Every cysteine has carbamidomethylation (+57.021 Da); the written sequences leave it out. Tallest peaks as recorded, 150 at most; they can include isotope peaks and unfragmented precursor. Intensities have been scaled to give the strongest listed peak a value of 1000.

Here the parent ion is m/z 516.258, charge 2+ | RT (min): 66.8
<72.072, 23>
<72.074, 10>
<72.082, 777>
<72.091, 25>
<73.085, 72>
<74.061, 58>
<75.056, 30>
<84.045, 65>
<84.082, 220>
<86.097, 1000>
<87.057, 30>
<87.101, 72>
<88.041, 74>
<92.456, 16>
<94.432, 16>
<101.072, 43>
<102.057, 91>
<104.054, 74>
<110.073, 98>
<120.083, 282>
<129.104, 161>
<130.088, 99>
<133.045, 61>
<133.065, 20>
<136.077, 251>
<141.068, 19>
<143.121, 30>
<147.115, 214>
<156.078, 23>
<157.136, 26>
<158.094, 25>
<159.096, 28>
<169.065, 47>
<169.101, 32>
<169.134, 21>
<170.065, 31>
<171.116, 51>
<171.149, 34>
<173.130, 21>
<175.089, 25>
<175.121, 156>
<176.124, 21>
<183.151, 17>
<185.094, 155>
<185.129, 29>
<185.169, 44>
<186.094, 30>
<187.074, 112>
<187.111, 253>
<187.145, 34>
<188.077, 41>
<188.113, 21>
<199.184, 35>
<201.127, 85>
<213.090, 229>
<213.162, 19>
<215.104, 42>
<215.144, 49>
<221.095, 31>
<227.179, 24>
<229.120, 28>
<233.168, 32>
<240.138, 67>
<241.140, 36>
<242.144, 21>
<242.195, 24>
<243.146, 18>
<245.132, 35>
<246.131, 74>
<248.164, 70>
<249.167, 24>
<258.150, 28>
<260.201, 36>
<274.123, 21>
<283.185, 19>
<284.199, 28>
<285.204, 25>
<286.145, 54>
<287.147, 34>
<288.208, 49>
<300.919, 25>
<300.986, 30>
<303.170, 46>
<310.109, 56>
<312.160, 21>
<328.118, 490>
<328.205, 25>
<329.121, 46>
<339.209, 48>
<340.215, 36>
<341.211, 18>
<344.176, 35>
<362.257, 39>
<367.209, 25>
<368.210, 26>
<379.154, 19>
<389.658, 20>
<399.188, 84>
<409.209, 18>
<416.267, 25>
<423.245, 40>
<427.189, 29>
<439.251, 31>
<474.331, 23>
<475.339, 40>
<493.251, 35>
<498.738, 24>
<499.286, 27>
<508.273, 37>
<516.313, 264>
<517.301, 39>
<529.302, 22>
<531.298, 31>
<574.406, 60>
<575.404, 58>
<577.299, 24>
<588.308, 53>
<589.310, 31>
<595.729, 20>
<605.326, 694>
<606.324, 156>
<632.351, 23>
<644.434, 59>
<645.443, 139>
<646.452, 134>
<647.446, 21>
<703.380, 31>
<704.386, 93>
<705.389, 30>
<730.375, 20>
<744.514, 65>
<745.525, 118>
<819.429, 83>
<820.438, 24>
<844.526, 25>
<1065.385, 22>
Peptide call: DPDVPFWR
ID confidence: 0.95
Modified residues: none
Formula: C49H66N12O13
Calculated mass: 1030.4872 Da
Matched intensity: 33%
Backbone bonds with an ion: 5 of 7
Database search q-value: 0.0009
From protein: Enhancer of mRNA-decapping protein 4 (EDC4, Q6P2E9)
Protein positions: 361-368
Protein's organism: Homo sapiens
Specificity: one end was not made by the enzyme
Order not fixed by the main ion series: D1-P2, F6-W7
Assignments:
  175.121 y1
  508.273 y3
  605.326 y4
  303.170 y4^2
  819.429 y6
  213.090 b2
  328.118 b3
  427.189 b4
  158.094 y1-NH3
  344.176 y2-NH3
  310.109 b3-H2O
  88.041 a1
  185.094 a2
  312.160 PDV internal
  72.082 immonium V
  120.083 immonium F
  159.096 immonium W
  73.085 immonium V+i
  176.124 y1+i
  329.121 b3+i
  820.438 y6+i

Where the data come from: Source organism: Homo sapiens. Experimental condition: strain: HK-2; material: cells. The proteins underwent trypsin digestion. Data were collected with HCD fragmentation on Q Exactive.